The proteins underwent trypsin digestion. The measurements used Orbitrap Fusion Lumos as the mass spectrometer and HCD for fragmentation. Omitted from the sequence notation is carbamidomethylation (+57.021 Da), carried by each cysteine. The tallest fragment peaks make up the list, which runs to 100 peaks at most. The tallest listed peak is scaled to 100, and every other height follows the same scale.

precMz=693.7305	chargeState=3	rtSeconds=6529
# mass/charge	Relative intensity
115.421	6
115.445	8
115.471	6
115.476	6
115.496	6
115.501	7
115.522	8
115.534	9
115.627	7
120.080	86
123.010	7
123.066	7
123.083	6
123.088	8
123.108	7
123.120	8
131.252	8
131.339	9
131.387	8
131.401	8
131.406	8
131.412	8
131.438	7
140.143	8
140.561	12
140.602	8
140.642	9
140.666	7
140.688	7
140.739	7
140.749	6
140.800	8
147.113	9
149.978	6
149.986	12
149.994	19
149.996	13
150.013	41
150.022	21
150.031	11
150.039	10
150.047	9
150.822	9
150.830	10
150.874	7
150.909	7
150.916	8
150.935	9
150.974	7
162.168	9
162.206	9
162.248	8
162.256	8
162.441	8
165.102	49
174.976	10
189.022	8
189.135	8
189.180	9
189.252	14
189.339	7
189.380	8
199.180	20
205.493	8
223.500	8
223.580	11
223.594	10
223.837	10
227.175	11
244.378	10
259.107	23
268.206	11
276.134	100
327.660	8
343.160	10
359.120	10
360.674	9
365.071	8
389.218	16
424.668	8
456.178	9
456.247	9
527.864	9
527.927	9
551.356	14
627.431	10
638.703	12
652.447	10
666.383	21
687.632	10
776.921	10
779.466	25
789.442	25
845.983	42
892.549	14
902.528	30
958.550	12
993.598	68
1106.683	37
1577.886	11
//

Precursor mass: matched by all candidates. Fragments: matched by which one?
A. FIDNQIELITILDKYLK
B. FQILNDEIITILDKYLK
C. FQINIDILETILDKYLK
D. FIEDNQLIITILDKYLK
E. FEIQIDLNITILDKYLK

FQILNDEIITILDKYLK, listed as B.

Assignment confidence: confident, 99%
Interpreted peaks: imm. F 120.08, y1 147.11, b2-NH3 259.11, b2 276.13, int(LND) 343.16, int(NDE) 359.12, b3 389.22, int(ILND) 456.25, y4 551.36, y5 666.38, y6 779.47, y13 2+ 789.44, y14 2+ 845.98, y7 892.55, y15 2+ 902.53, y8 993.60, y9 1106.68, y13 1577.89